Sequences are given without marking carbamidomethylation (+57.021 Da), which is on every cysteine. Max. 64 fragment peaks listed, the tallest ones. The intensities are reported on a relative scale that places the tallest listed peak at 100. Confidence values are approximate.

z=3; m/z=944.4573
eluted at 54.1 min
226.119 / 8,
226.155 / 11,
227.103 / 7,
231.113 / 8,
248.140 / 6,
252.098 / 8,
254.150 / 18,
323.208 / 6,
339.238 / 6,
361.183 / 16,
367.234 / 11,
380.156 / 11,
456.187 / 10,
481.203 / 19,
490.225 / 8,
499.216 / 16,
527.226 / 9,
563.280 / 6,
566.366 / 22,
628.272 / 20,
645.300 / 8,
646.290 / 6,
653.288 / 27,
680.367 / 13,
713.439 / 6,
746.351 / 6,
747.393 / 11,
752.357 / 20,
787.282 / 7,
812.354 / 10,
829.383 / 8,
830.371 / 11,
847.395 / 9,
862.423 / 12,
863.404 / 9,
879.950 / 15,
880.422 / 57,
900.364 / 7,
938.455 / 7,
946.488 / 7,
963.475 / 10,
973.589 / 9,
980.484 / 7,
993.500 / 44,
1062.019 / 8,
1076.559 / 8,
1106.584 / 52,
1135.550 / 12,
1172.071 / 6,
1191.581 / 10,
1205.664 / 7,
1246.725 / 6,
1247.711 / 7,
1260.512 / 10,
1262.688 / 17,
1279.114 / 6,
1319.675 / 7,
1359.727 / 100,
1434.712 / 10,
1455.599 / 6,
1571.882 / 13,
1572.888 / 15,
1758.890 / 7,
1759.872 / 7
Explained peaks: none
Peptide: unidentified
Neutral mass: 2830.350 Da

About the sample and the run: Digestion was done with trypsin. The fragmentation method was HCD, and the measurements were made on Q Exactive HF.